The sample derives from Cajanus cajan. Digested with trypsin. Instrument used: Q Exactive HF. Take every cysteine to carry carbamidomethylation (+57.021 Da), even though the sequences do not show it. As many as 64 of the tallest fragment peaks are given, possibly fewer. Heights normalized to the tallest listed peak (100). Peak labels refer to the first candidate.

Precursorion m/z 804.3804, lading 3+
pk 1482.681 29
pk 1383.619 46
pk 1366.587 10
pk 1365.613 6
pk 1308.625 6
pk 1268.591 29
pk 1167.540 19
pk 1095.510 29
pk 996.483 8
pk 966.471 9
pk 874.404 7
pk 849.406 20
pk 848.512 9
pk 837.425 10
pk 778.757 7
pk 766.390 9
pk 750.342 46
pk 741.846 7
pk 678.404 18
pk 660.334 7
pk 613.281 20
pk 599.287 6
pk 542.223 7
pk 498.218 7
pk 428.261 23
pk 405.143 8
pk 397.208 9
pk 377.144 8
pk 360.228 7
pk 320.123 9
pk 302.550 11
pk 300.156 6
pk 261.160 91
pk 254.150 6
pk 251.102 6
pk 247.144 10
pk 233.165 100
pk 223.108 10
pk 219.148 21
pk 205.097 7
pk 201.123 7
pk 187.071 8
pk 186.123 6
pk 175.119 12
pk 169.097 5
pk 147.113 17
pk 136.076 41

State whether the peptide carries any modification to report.
Nope.

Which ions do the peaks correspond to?
imm. Y: 136.076
y1: 147.113
int FG: 205.097
int FV-CO: 219.148
int SY-CO: 223.108
a2: 233.165
int FV: 247.144
int SY: 251.102
b2: 261.160
int FGD: 320.123
b3: 360.228
y3: 397.208
y5: 613.281
y13²⁺: 741.846
y6: 750.342
y7: 849.406
y8: 996.483
y10: 1167.540
y11: 1268.591
y12-H2O: 1365.613
y12-NH3: 1366.587
y12: 1383.619
y13: 1482.681

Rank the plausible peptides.
LFVFGDSYVDTGNFVHSESYK, 0.99
Apparently also in the isolation window: EGINVEEAFQCIAK, charge 2, m/z 804.39; its peaks: b2 187.071, b3 300.156, y6 766.390, y7 837.425, y8 966.471, y9 1095.510, y11 1308.625